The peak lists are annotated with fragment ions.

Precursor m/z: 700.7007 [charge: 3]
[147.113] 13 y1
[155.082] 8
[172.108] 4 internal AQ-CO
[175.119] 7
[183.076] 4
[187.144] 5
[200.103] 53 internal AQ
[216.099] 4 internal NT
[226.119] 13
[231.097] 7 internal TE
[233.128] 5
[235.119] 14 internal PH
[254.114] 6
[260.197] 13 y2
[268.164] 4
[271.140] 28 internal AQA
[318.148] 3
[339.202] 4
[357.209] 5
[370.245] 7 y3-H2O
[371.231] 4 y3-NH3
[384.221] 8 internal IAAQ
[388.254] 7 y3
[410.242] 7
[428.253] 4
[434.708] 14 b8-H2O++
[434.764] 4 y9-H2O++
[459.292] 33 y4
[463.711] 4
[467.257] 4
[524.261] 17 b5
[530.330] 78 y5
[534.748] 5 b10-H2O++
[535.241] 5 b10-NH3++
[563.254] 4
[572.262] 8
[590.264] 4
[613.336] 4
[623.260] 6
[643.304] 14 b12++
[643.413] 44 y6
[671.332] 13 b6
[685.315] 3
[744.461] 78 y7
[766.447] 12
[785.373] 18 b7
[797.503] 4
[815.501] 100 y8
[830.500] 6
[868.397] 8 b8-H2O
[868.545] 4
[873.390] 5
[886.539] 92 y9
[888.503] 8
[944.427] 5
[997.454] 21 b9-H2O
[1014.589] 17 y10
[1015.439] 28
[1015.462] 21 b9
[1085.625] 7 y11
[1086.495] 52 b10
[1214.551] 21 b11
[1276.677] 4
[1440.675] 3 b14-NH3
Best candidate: AAPHFFNTEAQAATIAAQIK (prob. 0.99)
Formula: C95H146N26O28
Error: +0.1 ppm
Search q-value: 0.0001
Protein's organism: Nitrososphaera viennensis
Order taken from the database: A1-F5, T8-E9

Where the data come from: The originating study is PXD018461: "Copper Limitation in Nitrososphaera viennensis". Taxon: Nitrososphaera viennensis EN76. The sample: strain: EN76; material: cells; treatment: copper limitation (TETA chelator); time: 13 days; extract: TRIzol protein extract. The protein sample was treated with trypsin for digestion. Recorded on Q Exactive Plus. The software merged each recognised isotope cluster into one peak at charge 1.